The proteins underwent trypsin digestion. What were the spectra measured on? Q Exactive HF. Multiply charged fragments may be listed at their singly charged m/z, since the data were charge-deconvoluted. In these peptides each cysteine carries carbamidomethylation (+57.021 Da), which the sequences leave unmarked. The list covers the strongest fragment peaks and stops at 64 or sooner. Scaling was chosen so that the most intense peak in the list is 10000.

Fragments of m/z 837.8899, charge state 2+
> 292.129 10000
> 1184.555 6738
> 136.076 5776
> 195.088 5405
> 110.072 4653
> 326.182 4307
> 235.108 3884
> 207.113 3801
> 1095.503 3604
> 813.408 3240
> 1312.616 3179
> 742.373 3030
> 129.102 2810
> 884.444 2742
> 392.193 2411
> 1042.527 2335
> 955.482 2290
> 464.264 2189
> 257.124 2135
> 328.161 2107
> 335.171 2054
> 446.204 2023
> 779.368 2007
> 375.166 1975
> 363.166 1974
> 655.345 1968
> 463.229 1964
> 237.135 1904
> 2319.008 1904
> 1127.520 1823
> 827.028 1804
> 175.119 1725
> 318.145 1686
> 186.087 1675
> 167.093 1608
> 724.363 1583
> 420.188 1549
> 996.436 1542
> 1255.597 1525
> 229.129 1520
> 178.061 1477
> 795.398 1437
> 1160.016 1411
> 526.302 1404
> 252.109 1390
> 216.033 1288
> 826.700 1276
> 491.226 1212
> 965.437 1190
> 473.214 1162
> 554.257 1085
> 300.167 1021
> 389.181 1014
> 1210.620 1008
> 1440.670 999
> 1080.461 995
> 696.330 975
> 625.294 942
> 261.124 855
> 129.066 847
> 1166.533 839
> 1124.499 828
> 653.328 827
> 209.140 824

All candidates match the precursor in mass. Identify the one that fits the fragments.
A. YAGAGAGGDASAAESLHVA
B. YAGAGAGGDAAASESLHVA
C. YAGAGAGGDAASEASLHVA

B, i.e. YAGAGAGGDAAASESLHVA.

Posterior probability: 0.99
Explained peaks:
- 110.07: Imm-H
- 129.07: int(AG)
- 136.08: Imm-Y
- 186.09: int(GAG)
- 207.11: a2
- 209.14: int(HV-CO)
- 235.11: b2
- 237.14: int(HV)
- 257.12: int(AGAG)
- 292.13: b3
- 326.18: y3
- 335.17: a4
- 363.17: b4
- 392.19: a5
- 420.19: b5
- 463.23: a6
- 473.21: b6-H2O
- 491.23: b6
- 526.30: y5
- 655.35: y6
- 724.36: y7-H2O
- 742.37: y7
- 795.40: y8-H2O
- 813.41: y8
- 884.44: y9
- 955.48: y10
- 1127.52: y12
- 1166.53: y13-H2O
- 1184.56: y13
- 1255.60: y14
- 1312.62: y15
- 1440.67: y17